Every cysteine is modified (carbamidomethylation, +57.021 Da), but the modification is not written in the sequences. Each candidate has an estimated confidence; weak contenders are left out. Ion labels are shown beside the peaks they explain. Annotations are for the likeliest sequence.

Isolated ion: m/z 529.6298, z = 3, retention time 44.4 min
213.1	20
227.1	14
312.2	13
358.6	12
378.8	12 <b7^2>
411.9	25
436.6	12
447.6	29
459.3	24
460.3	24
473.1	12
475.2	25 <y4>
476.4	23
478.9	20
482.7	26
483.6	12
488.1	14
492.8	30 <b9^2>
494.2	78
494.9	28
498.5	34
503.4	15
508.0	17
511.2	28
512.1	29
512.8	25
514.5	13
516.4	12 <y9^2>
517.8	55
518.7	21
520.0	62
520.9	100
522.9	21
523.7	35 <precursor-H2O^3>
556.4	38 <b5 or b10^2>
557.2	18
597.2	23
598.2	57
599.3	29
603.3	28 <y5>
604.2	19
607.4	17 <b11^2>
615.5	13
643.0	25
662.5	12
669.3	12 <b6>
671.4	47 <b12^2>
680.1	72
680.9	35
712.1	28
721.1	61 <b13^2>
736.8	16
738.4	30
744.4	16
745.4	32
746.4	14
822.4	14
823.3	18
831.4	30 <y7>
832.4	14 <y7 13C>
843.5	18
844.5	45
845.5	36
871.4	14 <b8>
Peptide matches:
1. KNEAILSDLQTQVK: 0.99
Theoretical neutral mass: 1585.8675 Da; Mass error: +0.0 ppm; Bond coverage: 9 of 13; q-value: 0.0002; Observed mass: 1585.868 Da; Order taken from the database: K1-I5

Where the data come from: The digestion used trypsin. Which fragmentation method? CID. Fragment tolerance: 0.5 m/z.